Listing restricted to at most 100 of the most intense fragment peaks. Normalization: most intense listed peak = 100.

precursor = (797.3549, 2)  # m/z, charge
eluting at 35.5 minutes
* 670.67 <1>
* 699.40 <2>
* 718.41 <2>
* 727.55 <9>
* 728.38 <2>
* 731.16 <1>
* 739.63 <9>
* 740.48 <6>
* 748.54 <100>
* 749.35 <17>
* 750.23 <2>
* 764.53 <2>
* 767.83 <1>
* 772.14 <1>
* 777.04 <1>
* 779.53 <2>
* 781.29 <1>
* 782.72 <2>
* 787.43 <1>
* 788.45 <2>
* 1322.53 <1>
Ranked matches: {"RGS(+79.97)PEEATEREPR": "likely, 80%", "RGSPEEAT(+79.97)EREPR": "unlikely, 5%"}
The doubt is over which residue is modified.
Measured neutral mass: 1592.695 Da
Fragment assignments, assuming the first:
| m/z | ion |
|---|---|
| 748.54 | parent-H3PO4++ |

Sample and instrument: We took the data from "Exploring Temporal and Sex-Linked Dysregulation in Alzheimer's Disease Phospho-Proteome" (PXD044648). Sample species: Mus musculus. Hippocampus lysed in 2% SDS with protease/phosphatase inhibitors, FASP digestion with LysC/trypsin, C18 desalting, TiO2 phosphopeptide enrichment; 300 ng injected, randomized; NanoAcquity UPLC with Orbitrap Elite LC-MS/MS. Experimental condition: material: hippocampus; time: 9 months of age; extract: TiO2-enriched phosphopeptides. Proteins were cut into peptides with trypsin. Fragmentation: CID; instrument: LTQ Orbitrap Elite. Low-resolution MS/MS; allow 0.5 m/z on fragment masses.